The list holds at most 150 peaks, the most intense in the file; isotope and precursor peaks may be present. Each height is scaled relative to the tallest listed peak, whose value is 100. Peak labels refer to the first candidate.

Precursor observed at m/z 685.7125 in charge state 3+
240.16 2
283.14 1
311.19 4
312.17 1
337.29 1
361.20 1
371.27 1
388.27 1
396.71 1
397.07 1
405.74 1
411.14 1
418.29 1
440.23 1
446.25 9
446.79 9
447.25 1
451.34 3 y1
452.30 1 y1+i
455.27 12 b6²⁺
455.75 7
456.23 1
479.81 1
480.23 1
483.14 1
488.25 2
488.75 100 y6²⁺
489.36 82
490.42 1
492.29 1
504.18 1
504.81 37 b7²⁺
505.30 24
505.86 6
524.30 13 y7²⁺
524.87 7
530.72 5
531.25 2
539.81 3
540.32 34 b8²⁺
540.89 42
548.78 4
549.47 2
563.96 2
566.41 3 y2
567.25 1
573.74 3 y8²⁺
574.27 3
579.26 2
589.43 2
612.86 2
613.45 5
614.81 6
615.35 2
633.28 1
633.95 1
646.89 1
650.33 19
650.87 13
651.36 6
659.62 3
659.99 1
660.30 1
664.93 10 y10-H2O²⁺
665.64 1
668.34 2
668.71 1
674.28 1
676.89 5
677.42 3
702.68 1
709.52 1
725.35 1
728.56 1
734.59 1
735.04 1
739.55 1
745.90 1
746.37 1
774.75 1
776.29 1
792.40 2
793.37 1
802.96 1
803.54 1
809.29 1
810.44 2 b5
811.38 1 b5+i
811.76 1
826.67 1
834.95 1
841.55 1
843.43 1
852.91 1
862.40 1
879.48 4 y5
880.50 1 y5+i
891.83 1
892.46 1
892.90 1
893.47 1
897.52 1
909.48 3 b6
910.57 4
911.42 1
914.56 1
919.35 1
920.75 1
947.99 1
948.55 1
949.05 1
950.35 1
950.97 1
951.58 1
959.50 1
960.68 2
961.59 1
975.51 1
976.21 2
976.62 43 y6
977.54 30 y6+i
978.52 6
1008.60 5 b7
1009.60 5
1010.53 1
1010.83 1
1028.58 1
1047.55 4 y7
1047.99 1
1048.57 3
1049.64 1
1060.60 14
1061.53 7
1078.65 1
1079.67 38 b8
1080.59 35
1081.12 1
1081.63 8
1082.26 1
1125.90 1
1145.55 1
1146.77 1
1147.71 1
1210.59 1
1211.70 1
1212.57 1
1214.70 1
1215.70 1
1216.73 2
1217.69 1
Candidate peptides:
* [+304.2071]-AADFTVVAPPTDDK[+304.2071] [0.99]
Modified residues: a TMTpro tag on the N-terminus and a TMTpro tag on K14; Precursor error: -1.2 ppm; Bonds covered: 7 of 13; Protein match: Glycosyl hydrolase (KY5_7052c, A0A291QJS6); Residues: 238-251; Measured neutral mass: 2054.116 Da; Order taken from the database: A1-T5, P10-D12

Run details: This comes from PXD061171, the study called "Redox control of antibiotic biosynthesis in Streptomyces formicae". This sample is of Streptomyces formicae origin. Sample conditions: material: whole-cell biomass; medium: SFM agar; time: 5 days growth. Protease used: trypsin. The mass spectrometer used was Orbitrap Eclipse, with CID as the fragmentation method. The fragment scans are low resolution (about ±0.5 m/z).